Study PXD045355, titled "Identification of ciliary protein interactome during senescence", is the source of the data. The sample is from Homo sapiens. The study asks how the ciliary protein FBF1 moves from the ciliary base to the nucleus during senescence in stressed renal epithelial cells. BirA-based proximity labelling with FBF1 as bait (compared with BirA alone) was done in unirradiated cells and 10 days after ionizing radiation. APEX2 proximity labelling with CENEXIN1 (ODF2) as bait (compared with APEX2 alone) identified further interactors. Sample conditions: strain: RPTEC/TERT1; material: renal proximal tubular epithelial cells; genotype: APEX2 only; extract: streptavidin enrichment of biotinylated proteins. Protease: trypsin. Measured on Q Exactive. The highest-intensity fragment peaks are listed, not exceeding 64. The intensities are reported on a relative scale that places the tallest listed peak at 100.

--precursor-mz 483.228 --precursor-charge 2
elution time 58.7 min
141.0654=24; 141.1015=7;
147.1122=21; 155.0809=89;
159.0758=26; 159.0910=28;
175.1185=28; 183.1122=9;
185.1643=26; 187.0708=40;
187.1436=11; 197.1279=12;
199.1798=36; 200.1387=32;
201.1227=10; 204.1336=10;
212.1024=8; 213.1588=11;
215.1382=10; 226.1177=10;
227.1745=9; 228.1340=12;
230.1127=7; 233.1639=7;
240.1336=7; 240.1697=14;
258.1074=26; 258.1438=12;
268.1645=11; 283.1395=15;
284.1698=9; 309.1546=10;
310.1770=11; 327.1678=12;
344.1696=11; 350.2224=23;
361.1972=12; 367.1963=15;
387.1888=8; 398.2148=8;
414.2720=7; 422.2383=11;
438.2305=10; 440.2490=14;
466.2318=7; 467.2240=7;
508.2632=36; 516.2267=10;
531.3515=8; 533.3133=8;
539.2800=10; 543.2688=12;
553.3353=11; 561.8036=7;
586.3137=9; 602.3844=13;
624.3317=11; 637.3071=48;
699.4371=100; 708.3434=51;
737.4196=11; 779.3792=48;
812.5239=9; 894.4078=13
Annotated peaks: 175.12 y1 +R, 361.20 y2 +W, 508.26 y3 +F, 637.31 y4 +E, 708.34 y5 +A, 779.38 y6 +A, 894.41 y7 +D, 187.07 b2 +AD, 258.11 b3 +A, 344.17 y2-NH3, 159.08 a2, 230.11 a3, 159.09 Imm-W
Ranked matches:
1. ADAAEFWR, almost certain
Elemental formula: C44H60N12O13
Monoisotopic mass: 964.4403 Da
Another precursor seems to contribute: GPLPAGTILK (2+, m/z 483.80): 147.11 y1, 155.08 b2, 268.16 b3, 531.35 y5, 602.38 y6, 699.44 y7, 812.52 y8